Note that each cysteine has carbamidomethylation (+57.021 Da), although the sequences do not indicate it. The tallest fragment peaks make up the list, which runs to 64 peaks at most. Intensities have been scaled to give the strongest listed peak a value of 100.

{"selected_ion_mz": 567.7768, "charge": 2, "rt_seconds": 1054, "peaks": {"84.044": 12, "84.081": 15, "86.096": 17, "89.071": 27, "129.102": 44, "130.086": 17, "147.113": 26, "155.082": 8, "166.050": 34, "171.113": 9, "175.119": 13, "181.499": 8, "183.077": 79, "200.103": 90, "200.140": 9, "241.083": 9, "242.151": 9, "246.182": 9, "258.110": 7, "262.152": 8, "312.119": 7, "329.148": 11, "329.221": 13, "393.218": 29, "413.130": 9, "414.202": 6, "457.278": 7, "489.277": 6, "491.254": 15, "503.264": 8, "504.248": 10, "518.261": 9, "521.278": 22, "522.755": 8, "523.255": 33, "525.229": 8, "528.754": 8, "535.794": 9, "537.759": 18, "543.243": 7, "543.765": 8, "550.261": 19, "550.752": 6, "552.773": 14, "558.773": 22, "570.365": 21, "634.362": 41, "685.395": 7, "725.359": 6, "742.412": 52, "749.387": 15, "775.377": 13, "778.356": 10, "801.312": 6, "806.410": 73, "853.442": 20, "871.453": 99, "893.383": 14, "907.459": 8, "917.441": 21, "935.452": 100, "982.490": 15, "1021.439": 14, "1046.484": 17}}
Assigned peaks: 84.044 = imm E-18, 84.081 = imm K-17, 86.096 = imm L/I, 129.102 = y1-18, 130.086 = y1-17, 147.113 = y1, 183.077 = b2-17, 200.103 = b2, 242.151 = int(LQ), 246.182 = y2, 258.110 = int(QE), 312.119 = b3-17, 329.148 = b3, 329.221 = y3-64, 393.218 = y3, 414.202 = int(GDLQ), 457.278 = y4-64, 503.264 = y4-18, 504.248 = y4-17, 521.278 = y4, 523.255 = y9-18^2, 558.773 = parent-18^2, 570.365 = y5-64, 634.362 = y5, 742.412 = y7-64, 749.387 = y6, 806.410 = y7, 871.453 = y8-64, 917.441 = y8-18, 935.452 = y8, 1046.484 = y9-17
Sequence: AQEGDLQM(+15.99)VK (near certain, 99%)
Modifications: oxidation on M8
Calculated monoisotopic mass: 1133.5387 Da
Error: +0.3 ppm
Precursor neutral mass: 1133.539 Da
Residues the ladder does not order: A1-Q2

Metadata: The sample material stems from Lathyrus oleraceus. Recorded for this sample: material: chloroplast membrane fraction; extract: sucrose gradient membrane fraction, in-gel tryptic digest. Proteins were cut into peptides with trypsin. The instrument in this experiment was Orbitrap Eclipse.